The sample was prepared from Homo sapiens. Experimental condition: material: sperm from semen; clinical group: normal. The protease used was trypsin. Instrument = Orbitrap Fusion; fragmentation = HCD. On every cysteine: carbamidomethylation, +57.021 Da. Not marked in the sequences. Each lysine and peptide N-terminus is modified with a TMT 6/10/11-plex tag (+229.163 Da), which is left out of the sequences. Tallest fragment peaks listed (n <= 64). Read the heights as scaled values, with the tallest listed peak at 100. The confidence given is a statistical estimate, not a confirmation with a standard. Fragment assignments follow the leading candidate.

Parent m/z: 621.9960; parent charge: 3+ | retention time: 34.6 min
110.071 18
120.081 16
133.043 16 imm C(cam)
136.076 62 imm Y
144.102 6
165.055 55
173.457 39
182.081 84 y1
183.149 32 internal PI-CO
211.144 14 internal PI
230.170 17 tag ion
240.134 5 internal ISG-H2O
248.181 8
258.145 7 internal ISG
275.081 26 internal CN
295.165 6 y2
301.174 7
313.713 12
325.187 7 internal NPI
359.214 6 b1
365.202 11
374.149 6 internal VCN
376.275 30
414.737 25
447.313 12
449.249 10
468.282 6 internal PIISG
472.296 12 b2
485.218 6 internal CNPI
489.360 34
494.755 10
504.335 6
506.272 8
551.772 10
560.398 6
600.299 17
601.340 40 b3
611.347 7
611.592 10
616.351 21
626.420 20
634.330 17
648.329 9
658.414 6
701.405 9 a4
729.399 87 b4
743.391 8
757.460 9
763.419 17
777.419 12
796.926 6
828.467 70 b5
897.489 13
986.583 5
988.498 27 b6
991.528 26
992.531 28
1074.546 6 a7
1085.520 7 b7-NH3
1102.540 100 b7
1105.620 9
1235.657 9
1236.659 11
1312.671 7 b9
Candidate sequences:
1. ELEQVCNPIISGLY (99%)
Error: +0.6 ppm
Share of listed intensity explained: 53%
Bond coverage: 10 of 13
Organism: Homo sapiens
Cleavage: one end was not made by the enzyme
Residues whose order the peaks leave open: P8-I9, I10-G12